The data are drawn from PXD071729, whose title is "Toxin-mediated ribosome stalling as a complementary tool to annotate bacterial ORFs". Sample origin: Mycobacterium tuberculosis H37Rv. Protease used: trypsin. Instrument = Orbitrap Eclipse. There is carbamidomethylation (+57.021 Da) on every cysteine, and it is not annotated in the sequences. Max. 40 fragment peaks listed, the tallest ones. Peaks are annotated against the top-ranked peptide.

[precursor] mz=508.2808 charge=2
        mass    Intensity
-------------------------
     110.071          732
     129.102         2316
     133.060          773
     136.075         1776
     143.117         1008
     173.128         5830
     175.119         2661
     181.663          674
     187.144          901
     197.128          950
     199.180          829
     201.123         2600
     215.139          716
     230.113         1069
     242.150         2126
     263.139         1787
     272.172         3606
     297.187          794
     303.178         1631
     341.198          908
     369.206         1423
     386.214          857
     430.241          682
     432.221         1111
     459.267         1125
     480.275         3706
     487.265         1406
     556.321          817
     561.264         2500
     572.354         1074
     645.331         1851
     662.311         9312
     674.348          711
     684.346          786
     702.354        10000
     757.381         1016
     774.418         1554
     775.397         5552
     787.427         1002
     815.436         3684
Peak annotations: {"173.128": "a2", "175.119": "y1", "201.123": "b2", "430.241": "y4", "487.265": "y5", "645.331": "y7", "684.346": "y8-H2O", "702.354": "y8", "815.436": "y9"}
Plausible peptides:
#1 SLIGGTGPSAR - very high
Modifications: none; Formula: C42H74N14O15; Theoretical neutral mass: 1014.5458 Da; Mass error: +1.2 ppm; Backbone bonds with an ion: 6 of 10; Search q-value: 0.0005; Measured neutral mass: 1014.547 Da; Stretches of unproven order: S1-L2, G5-T6, P8-A10
Probable second peptide in the scan: AGLLTEEQR [z=2] - b3 242.150, y2 303.178, y3 432.221, y4 561.264, y5 662.311, y6 775.397